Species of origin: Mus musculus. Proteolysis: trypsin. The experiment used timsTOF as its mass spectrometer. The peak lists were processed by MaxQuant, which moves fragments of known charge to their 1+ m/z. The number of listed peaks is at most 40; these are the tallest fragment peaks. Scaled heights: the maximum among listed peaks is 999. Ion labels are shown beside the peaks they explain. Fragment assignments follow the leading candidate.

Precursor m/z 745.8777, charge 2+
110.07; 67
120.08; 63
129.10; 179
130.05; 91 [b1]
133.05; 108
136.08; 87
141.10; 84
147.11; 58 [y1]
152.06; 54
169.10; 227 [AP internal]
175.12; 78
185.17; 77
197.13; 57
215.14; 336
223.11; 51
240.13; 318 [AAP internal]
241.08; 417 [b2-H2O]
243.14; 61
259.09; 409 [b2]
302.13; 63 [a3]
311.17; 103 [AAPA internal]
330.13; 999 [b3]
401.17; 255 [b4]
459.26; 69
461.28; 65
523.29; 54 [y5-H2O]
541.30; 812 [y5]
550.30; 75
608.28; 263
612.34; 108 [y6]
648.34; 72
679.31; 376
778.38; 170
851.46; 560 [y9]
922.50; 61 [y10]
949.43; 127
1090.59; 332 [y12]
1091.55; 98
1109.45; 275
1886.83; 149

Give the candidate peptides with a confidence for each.
(ac)-SEAAPAAPAAAPPAEK [confident]

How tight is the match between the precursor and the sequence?
The expected m/z is 745.8779, making the error -0.3 ppm.

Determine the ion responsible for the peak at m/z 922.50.
m/z 922.50 is labelled y10, which refers to the last 10 residues (APAAAPPAEK), charge 1+.

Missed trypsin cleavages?
None.

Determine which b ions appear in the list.
b1, b2, b3 and b4.